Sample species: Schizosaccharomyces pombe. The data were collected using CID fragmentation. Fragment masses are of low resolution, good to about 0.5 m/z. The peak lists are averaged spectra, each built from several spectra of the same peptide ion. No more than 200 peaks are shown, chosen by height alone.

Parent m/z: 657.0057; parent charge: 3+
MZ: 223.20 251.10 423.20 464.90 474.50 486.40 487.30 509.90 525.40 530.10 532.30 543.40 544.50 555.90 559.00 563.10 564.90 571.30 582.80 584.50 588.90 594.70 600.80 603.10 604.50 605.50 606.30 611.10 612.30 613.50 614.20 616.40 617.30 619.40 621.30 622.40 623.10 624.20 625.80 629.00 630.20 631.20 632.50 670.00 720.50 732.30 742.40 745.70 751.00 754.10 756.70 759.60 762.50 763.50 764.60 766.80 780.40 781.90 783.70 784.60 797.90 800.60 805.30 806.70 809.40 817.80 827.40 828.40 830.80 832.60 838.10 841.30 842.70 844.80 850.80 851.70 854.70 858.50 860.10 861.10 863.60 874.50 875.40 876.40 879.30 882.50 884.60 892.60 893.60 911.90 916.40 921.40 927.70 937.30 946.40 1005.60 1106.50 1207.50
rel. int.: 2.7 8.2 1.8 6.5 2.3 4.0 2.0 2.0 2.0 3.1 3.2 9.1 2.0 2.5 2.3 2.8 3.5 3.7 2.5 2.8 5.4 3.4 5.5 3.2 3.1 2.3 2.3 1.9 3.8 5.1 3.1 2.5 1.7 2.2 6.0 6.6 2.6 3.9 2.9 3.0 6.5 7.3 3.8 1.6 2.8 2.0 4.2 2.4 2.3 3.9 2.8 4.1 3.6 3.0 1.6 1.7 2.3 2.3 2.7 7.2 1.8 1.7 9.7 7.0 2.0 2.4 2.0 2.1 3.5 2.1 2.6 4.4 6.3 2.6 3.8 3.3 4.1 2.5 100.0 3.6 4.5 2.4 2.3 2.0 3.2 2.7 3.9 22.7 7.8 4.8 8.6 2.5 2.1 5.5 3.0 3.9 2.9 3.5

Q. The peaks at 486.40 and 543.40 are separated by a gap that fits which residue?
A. Peak-to-peak difference 57.00; matches glycine (G), residue mass 57.02.

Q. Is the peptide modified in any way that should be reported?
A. None.

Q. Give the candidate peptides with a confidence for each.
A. HLPDSVITTLSYVGSHDK
How sure: 99%

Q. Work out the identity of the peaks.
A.
486.40	y(4)
543.40	y(5)
805.30	y(7)
892.60	y(8)
1005.60	y(9)
860.10	y(16)(2+)
916.40	y(17)(2+)
251.10	b(2)
762.50	b(7)
863.60	b(8)
544.50	y(5) isotope
893.60	y(8) isotope

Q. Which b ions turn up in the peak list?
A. b2, b7 and b8.

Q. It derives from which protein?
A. RNA polymerase II assembly factor rtp1 (rtp1, O42977), residues 706 to 723.

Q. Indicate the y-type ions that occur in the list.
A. y4, y5, y7, y8, y9, y16 and y17.

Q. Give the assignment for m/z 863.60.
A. The m/z 863.60 peak is b(8), meaning the first 8 residues (HLPDSVIT), charge 1+.